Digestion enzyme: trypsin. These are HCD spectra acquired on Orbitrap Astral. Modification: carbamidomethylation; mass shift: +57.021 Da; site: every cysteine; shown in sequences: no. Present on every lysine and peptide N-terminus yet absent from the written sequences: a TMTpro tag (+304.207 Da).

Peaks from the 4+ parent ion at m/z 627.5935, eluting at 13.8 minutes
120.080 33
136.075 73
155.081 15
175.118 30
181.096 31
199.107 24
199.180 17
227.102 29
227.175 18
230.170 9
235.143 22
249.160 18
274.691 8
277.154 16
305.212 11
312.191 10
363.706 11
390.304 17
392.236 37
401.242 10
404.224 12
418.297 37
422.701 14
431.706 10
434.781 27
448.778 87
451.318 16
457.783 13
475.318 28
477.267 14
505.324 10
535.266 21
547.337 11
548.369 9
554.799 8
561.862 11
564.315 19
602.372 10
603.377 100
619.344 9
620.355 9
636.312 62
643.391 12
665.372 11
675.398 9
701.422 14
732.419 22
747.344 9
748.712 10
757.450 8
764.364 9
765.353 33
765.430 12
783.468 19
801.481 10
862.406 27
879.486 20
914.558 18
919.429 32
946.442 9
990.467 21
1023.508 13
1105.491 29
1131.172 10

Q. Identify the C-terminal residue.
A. Arginine (R)

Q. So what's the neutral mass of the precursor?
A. The value is 2506.345 Da, the product of (m/z − 1.00728) and 4.

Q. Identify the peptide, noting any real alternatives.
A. IGQPTLLLYVDAGPETMTQR (firm)

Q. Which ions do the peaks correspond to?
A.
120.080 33 unknown
136.075 73 Imm-Y
155.081 15 int GP
175.118 30 y1
181.096 31 int PT-H2O
199.107 24 int PT
199.180 17 int LL-CO
227.102 29 int PE
227.175 18 int LL
230.170 9 unknown
235.143 22 unknown
249.160 18 int LY-CO
274.691 8 unknown
277.154 16 int LY
305.212 11 tag ion
312.191 10 int PTL
363.706 11 unknown
390.304 17 a1
392.236 37 unknown
401.242 10 unknown
404.224 12 y3
418.297 37 b1
422.701 14 y7-H2O++
431.706 10 y7++
434.781 27 unknown
448.778 87 unknown
451.318 16 unknown
457.783 13 unknown
475.318 28 b2
477.267 14 unknown
505.324 10 unknown
535.266 21 y4
547.337 11 unknown
548.369 9 unknown
554.799 8 unknown
561.862 11 unknown
564.315 19 unknown
602.372 10 unknown
603.377 100 b3
619.344 9 unknown
620.355 9 unknown
636.312 62 y5
643.391 12 unknown
665.372 11 unknown
675.398 9 unknown
701.422 14 int PTLLLY
732.419 22 unknown
747.344 9 y6-H2O
748.712 10 unknown
757.450 8 unknown
764.364 9 unknown
765.353 33 y6
765.430 12 unknown
783.468 19 b5-H2O
801.481 10 b5
862.406 27 y7
879.486 20 unknown
914.558 18 b6
919.429 32 y8
946.442 9 unknown
990.467 21 y9
1023.508 13 unknown
1105.491 29 y10
1131.172 10 unknown

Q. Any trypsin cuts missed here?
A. No site was missed.

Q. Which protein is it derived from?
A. Adenylate kinase isoenzyme 1 (AK1, P00568), residues 109 to 128.

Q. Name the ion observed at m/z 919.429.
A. The peak at m/z 919.429 is y8: the last 8 residues (GPETMTQR), charge 1+.